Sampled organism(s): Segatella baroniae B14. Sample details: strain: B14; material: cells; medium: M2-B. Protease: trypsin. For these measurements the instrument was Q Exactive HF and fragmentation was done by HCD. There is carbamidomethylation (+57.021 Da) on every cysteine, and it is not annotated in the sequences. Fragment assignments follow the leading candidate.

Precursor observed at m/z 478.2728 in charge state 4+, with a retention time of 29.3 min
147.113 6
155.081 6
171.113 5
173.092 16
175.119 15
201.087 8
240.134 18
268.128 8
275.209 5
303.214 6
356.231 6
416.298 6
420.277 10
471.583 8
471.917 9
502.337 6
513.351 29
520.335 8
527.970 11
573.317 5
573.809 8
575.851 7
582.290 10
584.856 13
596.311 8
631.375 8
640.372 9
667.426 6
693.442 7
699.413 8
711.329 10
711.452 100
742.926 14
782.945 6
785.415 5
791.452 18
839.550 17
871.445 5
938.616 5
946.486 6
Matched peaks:
175.119: y1
303.214: y2
416.298: y3
513.351: y4
711.452: y6
356.231: y6(2+)
839.550: y7
420.277: y7(2+)
938.616: y8
520.335: y9(2+)
584.856: y10(2+)
699.413: y12(2+)
742.926: y13(2+)
791.452: y14(2+)
527.970: y14(3+)
201.087: b2
693.442: y6-H2O
575.851: y10-H2O(2+)
640.372: y11-NH3(2+)
782.945: y14-NH3(2+)
173.092: a2
Proposed peptide: AEKPSTQETVKPTPIKR
Chance of being right: 0.99
Molecular formula: C83H144N24O27 | Calculated monoisotopic mass: 1909.0633 Da | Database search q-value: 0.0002 | Species: Segatella baroniae